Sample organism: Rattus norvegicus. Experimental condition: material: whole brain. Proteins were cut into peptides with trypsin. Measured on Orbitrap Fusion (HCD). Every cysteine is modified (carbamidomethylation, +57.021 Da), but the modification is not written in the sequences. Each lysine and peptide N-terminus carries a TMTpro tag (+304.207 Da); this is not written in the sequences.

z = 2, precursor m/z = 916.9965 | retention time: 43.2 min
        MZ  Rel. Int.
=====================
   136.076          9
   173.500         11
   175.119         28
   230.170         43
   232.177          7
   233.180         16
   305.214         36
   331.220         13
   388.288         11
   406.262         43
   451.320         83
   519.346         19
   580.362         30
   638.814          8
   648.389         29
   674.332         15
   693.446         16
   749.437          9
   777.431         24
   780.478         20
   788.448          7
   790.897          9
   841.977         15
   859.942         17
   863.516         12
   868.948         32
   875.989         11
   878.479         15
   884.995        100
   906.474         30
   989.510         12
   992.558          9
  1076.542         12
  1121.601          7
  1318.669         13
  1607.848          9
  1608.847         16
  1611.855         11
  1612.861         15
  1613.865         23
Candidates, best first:
#1 TLEEEM[Oxidation]SLEK (prob. 99%)
Mods: oxidation on M6; Elemental formula: C66[13C]14H135N13[15N]4O28S; Precursor mass error: +2.7 ppm; Share of listed intensity explained: 61%; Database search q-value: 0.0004; Source protein: Synaptojanin-1 (Synj1, Q62910); Residues the ladder does not order: none
Peak identities:
intact tag	305.214
b1	406.262
y1	451.320
b2	519.346
y2	580.362
b3	648.389
y3	693.446
a4	749.437
b4	777.431
y4	780.478
y5-CH4SO	863.516
a5	878.479
precursor-CH4SO++	884.995
b5	906.474
b6-CH4SO	989.510
y6-CH4SO	992.558
b7-CH4SO	1076.542
y7-CH4SO	1121.601
b9-CH4SO	1318.669